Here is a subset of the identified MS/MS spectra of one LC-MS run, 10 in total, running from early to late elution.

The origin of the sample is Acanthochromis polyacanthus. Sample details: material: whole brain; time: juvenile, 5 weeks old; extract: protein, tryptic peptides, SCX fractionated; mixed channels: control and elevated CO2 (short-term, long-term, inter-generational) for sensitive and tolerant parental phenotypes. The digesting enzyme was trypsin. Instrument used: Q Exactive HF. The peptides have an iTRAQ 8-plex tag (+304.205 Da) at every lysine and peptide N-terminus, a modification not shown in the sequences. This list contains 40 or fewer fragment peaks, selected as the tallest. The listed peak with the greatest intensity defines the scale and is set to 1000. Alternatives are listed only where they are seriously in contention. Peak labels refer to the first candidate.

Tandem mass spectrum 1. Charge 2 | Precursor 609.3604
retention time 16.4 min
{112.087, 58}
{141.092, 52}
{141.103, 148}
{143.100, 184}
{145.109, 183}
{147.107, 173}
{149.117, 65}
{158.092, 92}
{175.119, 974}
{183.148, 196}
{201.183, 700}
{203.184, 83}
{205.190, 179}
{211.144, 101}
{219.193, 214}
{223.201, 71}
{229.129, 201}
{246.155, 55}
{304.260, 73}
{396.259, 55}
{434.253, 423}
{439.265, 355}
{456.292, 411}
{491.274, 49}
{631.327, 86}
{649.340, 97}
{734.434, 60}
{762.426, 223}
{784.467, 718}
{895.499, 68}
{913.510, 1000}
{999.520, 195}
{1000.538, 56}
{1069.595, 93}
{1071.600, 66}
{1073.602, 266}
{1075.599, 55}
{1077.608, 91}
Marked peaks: 112.09 (immonium R-NH3) | 158.09 (y1-NH3) | 175.12 (y1) | 183.15 (internal IP-CO) | 211.14 (internal IP) | 229.13 (y2-NH3) | 246.16 (y2) | 434.25 (b1) | 439.27 (y4-NH3) | 456.29 (y4) | 491.27 (b2) | 631.33 (b4-H2O) | 649.34 (b4) | 734.43 (a5) | 762.43 (b5) | 784.47 (y8)
Top candidate: EGGTIPIAR
Estimated confidence: near certain, 99%
Alternatives: none

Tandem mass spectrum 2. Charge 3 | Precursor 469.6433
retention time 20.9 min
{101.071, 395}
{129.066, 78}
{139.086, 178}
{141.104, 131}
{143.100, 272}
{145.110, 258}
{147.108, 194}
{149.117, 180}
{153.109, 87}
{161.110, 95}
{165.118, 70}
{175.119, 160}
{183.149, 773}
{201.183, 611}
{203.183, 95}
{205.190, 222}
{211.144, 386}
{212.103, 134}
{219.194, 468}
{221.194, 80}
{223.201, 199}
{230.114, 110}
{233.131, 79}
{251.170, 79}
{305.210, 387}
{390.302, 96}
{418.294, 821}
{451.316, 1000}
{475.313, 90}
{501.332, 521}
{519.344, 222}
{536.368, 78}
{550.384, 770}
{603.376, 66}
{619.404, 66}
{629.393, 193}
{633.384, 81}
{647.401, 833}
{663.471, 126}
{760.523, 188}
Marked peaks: 101.07 (immonium Q) | 183.15 (internal PL-CO) | 211.14 (internal PL) | 212.10 (internal TQ-H2O) | 230.11 (internal TQ) | 305.21 (whole tag) | 390.30 (a1) | 418.29 (b1) | 451.32 (y1) | 501.33 (b2-H2O) | 519.34 (b2) | 550.38 (y2) | 619.40 (a3) | 629.39 (b3-H2O) | 647.40 (b3) | 663.47 (y3) | 760.52 (y4)
Top candidate: LTQPLVK
Estimated confidence: near certain, 99%
Alternatives: none

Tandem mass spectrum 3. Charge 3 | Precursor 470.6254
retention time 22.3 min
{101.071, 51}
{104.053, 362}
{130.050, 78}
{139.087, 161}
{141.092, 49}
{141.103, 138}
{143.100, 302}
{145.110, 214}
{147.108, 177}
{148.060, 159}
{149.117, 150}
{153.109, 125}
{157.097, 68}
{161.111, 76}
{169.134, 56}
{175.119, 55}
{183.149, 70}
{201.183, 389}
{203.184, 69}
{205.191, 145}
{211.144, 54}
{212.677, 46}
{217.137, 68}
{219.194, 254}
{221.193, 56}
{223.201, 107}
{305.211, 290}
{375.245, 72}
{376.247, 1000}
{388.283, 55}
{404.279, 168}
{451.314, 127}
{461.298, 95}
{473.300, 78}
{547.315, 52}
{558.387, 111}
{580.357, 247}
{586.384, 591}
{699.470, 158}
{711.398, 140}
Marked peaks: 104.05 (immonium M) | 130.05 (y1-H2O) | 148.06 (y1) | 183.15 (internal PL-CO) | 211.14 (internal PL) | 305.21 (whole tag) | 376.25 (b1) | 473.30 (b2) | 558.39 (a3) | 580.36 (y2) | 586.38 (b3) | 699.47 (b4) | 711.40 (y3)
Top candidate: APLIMKE
Estimated confidence: near certain, 99%
Alternatives: none

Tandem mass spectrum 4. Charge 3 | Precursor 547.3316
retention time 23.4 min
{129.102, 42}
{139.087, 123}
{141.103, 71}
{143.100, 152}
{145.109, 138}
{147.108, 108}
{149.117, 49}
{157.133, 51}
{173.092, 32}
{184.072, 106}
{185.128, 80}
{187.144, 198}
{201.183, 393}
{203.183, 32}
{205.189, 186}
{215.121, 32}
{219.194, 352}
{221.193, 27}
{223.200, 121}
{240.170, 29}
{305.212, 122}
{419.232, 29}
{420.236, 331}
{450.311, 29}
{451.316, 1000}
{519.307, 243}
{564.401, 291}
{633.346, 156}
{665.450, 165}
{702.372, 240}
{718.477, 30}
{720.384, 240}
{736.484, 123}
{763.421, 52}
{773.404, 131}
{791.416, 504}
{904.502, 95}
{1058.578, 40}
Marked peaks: 157.13 (internal AI-CO) | 173.09 (internal AT) | 185.13 (internal AI) | 305.21 (whole tag) | 420.24 (b1) | 451.32 (y1) | 519.31 (b2) | 564.40 (y2) | 633.35 (b3) | 665.45 (y3) | 702.37 (b4-H2O) | 718.48 (y4-H2O) | 720.38 (b4) | 736.48 (y4) | 763.42 (a5) | 773.40 (b5-H2O) | 791.42 (b5) | 904.50 (b6) | 1058.58 (b8-H2O)
Top candidate: DVNSAIATIK
Estimated confidence: near certain, 99%
Alternatives: none

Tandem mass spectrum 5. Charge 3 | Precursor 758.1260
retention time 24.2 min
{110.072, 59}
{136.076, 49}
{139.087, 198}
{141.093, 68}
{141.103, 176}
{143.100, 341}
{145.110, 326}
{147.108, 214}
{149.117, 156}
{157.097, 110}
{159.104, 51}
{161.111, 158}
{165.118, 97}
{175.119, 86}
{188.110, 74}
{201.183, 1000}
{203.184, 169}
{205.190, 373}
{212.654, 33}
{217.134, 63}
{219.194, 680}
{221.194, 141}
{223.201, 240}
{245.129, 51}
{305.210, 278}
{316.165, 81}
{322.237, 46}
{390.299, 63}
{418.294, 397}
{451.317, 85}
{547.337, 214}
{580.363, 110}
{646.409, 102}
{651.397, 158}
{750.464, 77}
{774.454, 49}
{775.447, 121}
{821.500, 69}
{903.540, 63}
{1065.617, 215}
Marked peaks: 305.21 (whole tag) | 316.17 (internal PFA) | 390.30 (a1) | 418.29 (b1) | 547.34 (b2) | 580.36 (y2) | 646.41 (b3) | 651.40 (y3) | 750.46 (y4) | 775.45 (b4) | 821.50 (y5) | 1065.62 (y7)
Top candidate: IEVEKPFAVAKE
Estimated confidence: near certain, 99%
Alternatives: none

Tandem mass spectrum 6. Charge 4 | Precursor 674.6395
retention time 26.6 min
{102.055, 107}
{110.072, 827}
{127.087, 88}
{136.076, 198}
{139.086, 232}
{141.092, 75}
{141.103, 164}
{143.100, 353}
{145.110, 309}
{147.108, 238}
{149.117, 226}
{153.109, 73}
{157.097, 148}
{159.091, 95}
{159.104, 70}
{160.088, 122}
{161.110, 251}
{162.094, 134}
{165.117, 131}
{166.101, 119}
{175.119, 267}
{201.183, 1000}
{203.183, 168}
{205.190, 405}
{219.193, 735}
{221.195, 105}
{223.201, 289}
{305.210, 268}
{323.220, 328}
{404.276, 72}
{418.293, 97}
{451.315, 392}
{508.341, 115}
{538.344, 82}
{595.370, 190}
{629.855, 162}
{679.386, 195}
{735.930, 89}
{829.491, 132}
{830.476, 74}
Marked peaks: 102.06 (immonium E) | 110.07 (immonium H) | 305.21 (whole tag) | 451.32 (y1) | 508.34 (y2) | 595.37 (y3) | 629.86 (b9 2+) | 679.39 (b10 2+) | 735.93 (b11 2+) | 829.49 (y5)
Top candidate: NSDRTPLVAVLLEGPPHSGK
Estimated confidence: very likely, 90%
Alternatives: none

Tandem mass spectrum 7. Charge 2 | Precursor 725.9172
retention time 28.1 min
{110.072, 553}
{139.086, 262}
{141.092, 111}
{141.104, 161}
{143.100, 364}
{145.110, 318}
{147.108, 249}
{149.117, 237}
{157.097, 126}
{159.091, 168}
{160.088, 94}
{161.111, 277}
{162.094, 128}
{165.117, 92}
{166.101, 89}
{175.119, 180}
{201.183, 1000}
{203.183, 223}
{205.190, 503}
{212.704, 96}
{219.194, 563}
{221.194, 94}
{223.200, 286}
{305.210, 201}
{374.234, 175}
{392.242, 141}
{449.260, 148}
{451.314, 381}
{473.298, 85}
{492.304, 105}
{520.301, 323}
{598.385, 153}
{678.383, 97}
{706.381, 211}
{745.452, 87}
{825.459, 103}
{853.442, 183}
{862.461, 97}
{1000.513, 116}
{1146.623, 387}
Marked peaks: 159.09 (immonium W) | 305.21 (whole tag) | 392.24 (b1) | 449.26 (b2) | 451.31 (y1) | 492.30 (a3) | 520.30 (b3) | 598.39 (y2) | 678.38 (a4) | 706.38 (b4) | 745.45 (y3) | 853.44 (b5) | 1000.51 (b6)
Top candidate: SGAWFFK
Estimated confidence: near certain, 99%
Alternatives: none

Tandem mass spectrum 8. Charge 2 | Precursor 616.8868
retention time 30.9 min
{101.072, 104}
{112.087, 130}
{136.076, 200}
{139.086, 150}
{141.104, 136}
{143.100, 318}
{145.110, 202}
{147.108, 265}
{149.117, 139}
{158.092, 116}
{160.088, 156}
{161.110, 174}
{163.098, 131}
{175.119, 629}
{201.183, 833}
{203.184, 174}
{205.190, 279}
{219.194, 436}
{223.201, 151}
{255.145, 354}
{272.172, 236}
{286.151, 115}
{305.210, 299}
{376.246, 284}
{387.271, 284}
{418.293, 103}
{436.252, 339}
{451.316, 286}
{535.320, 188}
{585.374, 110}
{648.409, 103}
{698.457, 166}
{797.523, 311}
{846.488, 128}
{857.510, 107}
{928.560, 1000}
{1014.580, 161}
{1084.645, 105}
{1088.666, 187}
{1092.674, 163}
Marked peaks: 112.09 (immonium R-NH3) | 158.09 (y1-NH3) | 175.12 (y1) | 255.15 (y2-NH3) | 272.17 (y2) | 436.25 (b1) | 535.32 (b2) | 585.37 (y5) | 648.41 (b3) | 698.46 (y6) | 797.52 (y7)
Top candidate: MVILSLPR
Estimated confidence: near certain, 99%
Alternatives: none

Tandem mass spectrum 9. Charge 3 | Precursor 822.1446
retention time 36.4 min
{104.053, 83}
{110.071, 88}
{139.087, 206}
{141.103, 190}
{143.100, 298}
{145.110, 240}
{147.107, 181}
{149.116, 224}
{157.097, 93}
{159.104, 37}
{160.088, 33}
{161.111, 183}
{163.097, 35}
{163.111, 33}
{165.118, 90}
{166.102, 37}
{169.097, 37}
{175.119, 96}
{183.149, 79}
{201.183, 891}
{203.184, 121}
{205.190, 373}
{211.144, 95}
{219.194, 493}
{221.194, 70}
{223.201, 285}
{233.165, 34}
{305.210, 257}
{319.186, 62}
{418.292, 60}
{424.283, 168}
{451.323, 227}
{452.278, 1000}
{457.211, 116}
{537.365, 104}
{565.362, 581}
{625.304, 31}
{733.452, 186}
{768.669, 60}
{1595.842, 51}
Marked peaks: 104.05 (immonium M) | 305.21 (whole tag) | 424.28 (a1) | 451.32 (y1) | 452.28 (b1) | 457.21 (internal PLMD) | 537.37 (a2) | 565.36 (b2) | 625.30 (internal PAPLMD) | 733.45 (b4)
Top candidate: FIPAPLMDMFNKK
Estimated confidence: very likely, 90%
Alternatives: none

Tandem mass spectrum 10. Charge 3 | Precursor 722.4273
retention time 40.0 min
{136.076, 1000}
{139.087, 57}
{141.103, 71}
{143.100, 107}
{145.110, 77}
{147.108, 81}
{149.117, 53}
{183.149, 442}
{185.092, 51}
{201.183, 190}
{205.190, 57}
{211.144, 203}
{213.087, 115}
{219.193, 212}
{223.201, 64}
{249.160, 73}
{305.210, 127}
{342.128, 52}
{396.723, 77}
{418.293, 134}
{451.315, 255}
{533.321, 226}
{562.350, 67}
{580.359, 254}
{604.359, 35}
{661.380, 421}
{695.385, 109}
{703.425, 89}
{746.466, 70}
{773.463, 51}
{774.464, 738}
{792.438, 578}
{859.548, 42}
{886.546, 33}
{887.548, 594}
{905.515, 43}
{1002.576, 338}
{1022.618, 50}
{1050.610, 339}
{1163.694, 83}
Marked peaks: 136.08 (immonium Y) | 183.15 (internal IP-CO) | 185.09 (internal PD-CO) | 211.14 (internal IP) | 213.09 (internal PD) | 305.21 (whole tag) | 342.13 (internal PDE) | 396.72 (y4 2+) | 418.29 (b1) | 451.32 (y1) | 533.32 (b2) | 562.35 (y2-H2O) | 580.36 (y2) | 661.38 (b3) | 695.39 (y3) | 746.47 (a4) | 774.46 (b4) | 792.44 (y4) | 859.55 (a5) | 887.55 (b5) | 905.52 (y5) | 1002.58 (y6) | 1022.62 (a6) | 1050.61 (b6) | 1163.69 (b7)
Top candidate: LDQLIYIPLPDEK
Estimated confidence: near certain, 99%
Alternatives: none